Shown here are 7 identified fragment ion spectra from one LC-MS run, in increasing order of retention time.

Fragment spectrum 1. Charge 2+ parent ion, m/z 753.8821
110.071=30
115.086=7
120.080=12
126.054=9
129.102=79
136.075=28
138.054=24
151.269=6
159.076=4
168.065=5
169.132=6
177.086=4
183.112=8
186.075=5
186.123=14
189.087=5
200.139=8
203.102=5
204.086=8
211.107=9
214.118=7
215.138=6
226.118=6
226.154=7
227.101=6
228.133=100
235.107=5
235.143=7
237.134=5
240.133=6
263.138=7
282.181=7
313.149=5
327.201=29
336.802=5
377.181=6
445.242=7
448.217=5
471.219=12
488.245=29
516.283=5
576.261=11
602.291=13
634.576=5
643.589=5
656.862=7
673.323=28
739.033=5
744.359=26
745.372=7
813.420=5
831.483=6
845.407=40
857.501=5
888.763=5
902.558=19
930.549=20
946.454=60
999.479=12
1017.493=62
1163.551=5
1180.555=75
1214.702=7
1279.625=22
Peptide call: INVYATTAANPRES - 99%
Calculated mass: 1505.7474 Da; Matched intensity: 61%
Marked peaks: y4 = 488.245, y5 = 602.291, y6 = 673.323, y7 = 744.359, y8 = 845.407, y9 = 946.454, y10 = 1017.493, y11 = 1180.555, y12 = 1279.625, b2 = 228.133, b3 = 327.201, y4-NH3 = 471.219, y10-H2O = 999.479, b2-NH3 = 211.107, a2 = 200.139, NV-CO internal = 186.123, TT internal = 203.102, NV internal = 214.118, YA internal = 235.107, VY-CO internal = 235.143, VY internal = 263.138, NVY internal = 377.181, NVYA internal = 448.217, imm. Y = 136.075

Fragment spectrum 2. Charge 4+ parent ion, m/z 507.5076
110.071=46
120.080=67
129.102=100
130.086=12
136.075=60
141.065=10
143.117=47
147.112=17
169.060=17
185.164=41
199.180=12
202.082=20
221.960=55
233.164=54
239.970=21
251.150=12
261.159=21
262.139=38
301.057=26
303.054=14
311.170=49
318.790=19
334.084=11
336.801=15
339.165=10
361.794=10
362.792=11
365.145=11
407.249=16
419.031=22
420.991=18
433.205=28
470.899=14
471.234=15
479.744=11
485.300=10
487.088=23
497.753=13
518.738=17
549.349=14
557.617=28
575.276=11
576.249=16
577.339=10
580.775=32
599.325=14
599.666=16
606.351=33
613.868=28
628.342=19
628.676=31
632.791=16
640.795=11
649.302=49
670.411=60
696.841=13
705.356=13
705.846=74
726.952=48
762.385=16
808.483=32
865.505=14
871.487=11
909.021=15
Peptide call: EGGIFILHGNRGVYHDDK - 90%
Calculated mass: 2026.0021 Da; Matched intensity: 39%
Marked peaks: y1 = 147.112, y2 = 262.139, y10^2 = 580.775, y11^2 = 649.302, y11^3 = 433.205, y12^2 = 705.846, y12^3 = 470.899, y13^2 = 762.385, y14^3 = 557.617, y1-H2O = 129.102, y1-NH3 = 130.086, y11-NH3^2 = 640.795, y12-H2O^2 = 696.841, b2-H2O = 169.060, b4-H2O = 339.165, imm. H = 110.071, imm. F = 120.080, imm. Y = 136.075, y12^3 13C = 471.234

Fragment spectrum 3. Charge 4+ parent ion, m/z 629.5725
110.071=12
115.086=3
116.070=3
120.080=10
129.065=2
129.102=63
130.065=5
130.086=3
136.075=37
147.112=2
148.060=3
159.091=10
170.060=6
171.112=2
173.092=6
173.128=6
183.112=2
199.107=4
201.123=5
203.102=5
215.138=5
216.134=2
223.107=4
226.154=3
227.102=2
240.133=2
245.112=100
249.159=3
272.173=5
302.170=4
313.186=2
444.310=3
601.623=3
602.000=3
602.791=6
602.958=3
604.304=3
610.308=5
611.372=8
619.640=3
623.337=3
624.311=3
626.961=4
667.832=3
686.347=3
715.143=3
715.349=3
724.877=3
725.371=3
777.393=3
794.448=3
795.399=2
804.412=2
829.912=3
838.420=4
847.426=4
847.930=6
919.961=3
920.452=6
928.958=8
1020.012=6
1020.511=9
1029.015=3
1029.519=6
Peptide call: TTKPSKQSNNKYAASSYLSLTPE - 90%
Calculated mass: 2514.2602 Da; Matched intensity: 56%
Marked peaks: y1 = 148.060, y2 = 245.112, y22^4 = 604.304, b2 = 203.102, b13^2 = 724.877, b16^2 = 847.426, b17^2 = 928.958, b17^3 = 619.640, b19^2 = 1029.015, b19^3 = 686.347, y2-H2O = 227.102, y7-H2O = 804.412, b3-H2O = 313.186, b15-NH3^2 = 795.399, b16-H2O^2 = 838.420, b17-H2O^2 = 919.961, b17-NH3^2 = 920.452, b19-H2O^2 = 1020.012, b19-NH3^2 = 1020.511, TP-CO internal = 171.112, LS-CO internal = 173.128, LS-H2O internal = 183.112, TP internal = 199.107, LS internal = 201.123, LT internal = 215.138, SK internal = 216.134, KP internal = 226.154, SLT internal = 302.170, imm. Y = 136.075, b16^2 13C = 847.930, b19^2 13C = 1029.519

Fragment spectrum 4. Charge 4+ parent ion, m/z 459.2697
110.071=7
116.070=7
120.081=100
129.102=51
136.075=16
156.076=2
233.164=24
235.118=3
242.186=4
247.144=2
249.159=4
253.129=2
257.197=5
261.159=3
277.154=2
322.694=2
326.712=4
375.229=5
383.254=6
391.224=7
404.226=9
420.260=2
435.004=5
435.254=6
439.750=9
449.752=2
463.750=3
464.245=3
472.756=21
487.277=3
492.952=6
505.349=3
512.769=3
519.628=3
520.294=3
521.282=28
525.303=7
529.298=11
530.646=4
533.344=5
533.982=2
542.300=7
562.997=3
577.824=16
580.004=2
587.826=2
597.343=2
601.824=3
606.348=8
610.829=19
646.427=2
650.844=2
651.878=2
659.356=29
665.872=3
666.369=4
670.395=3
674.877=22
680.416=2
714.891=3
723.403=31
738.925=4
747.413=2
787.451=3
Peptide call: FLKKYLYEIARRHP - 99%
Calculated mass: 1833.0414 Da; Matched intensity: 57%
Marked peaks: y1 = 116.070, y2 = 253.129, y6^2 = 375.229, y7^2 = 439.750, y8^2 = 521.282, y9^2 = 577.824, y10^2 = 659.356, y11^2 = 723.403, y12^2 = 787.451, y12^3 = 525.303, y13^3 = 562.997, b2 = 261.159, b5 = 680.416, y2-H2O = 235.118, y8-NH3^2 = 512.769, y10-NH3^2 = 650.844, y11-NH3^2 = 714.891, a2 = 233.164, LK internal = 242.186, YL-CO internal = 249.159, KK internal = 257.197, YL internal = 277.154, KKY internal = 420.260, LKKY internal = 533.344, imm. H = 110.071, imm. F = 120.081, imm. Y = 136.075

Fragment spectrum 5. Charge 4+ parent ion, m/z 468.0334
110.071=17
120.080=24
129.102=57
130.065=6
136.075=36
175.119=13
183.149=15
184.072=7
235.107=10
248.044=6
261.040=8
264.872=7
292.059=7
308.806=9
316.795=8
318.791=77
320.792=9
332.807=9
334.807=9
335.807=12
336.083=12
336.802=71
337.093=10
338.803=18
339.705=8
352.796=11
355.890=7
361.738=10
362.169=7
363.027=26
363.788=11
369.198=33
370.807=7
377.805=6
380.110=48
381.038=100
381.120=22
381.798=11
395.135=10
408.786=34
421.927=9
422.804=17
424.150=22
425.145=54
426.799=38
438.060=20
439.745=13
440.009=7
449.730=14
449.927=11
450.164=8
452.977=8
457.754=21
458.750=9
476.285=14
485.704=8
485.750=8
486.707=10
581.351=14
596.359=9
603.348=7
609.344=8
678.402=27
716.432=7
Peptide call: IKDFVLKYALPLVGHR - 90%
Calculated mass: 1868.1036 Da; Matched intensity: 17%
Marked peaks: y1 = 175.119, y3 = 369.198, y5 = 581.351, y6 = 678.402, y6^2 = 339.705, b5 = 603.348, b6 = 716.432, b10^2 = 596.359, imm. H = 110.071, imm. F = 120.080, imm. Y = 136.075

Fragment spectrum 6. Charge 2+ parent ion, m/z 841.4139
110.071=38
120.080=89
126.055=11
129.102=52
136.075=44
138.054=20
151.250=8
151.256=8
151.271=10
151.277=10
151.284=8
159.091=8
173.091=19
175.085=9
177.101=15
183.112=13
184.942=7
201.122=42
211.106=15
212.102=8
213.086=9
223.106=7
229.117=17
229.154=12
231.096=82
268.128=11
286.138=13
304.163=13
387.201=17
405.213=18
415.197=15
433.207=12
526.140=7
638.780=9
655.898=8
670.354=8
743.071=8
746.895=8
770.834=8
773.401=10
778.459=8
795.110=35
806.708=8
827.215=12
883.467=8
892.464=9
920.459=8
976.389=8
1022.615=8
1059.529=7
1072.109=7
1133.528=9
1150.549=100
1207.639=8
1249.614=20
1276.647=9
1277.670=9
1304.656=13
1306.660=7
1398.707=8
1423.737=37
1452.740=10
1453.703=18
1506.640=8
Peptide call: EVGFVPERYLNFPD - 90%
Calculated mass: 1680.8148 Da; Matched intensity: 50%
Marked peaks: y2 = 231.096, y9 = 1150.549, y10 = 1249.614, y12 = 1453.703, b2 = 229.117, b3 = 286.138, b4 = 433.207, b11 = 1304.656, y2-H2O = 213.086, y9-NH3 = 1133.528, b2-H2O = 211.106, b3-H2O = 268.128, b4-H2O = 415.197, b9-H2O = 1059.529, a2 = 201.122, a4 = 405.213, VGF internal = 304.163, imm. F = 120.080, imm. Y = 136.075

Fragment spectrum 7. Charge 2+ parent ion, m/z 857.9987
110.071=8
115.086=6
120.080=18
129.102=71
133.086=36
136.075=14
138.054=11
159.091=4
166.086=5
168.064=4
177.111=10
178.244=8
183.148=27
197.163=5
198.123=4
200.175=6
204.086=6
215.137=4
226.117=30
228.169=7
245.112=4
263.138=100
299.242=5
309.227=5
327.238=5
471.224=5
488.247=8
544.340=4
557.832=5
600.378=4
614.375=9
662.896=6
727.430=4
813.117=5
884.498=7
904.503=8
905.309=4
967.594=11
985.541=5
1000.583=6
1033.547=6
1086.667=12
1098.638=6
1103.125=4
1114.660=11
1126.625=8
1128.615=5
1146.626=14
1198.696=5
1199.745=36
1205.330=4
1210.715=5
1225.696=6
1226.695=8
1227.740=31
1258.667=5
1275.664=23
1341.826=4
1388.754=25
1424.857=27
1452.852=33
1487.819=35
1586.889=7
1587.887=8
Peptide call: KVVLELERFLPQPF - 99%
Calculated mass: 1713.9818 Da; Matched intensity: 63%
Marked peaks: y1 = 166.086, y2 = 263.138, y4 = 488.247, y7 = 904.503, y8 = 1033.547, y9 = 1146.626, y10 = 1275.664, y11 = 1388.754, y12 = 1487.819, y13 = 1586.889, b2 = 228.169, b3 = 327.238, b8 = 967.594, b9 = 1114.660, b9^2 = 557.832, b10 = 1227.740, b10^2 = 614.375, b11^2 = 662.896, b12 = 1452.852, y4-NH3 = 471.224, y9-H2O = 1128.615, b3-H2O = 309.227, b10-NH3 = 1210.715, a2 = 200.175, a3 = 299.242, a9 = 1086.667, a10 = 1199.745, a12 = 1424.857, PQ-CO internal = 198.123, PQ internal = 226.117, imm. F = 120.080, y13 13C = 1587.887

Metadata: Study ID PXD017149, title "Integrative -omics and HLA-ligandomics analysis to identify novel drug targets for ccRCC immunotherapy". organism=Homo sapiens. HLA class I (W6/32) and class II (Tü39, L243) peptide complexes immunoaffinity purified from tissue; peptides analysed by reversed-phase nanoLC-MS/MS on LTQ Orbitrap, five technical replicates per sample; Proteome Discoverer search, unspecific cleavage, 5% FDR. Conditions of this sample: material: tumor tissue; clinical group: clear cell renal cell carcinoma; extract: HLA class II peptides (Tü39 and L243 immunoprecipitation). The peptides were measured without protease digestion. Data were collected with HCD fragmentation on LTQ Orbitrap.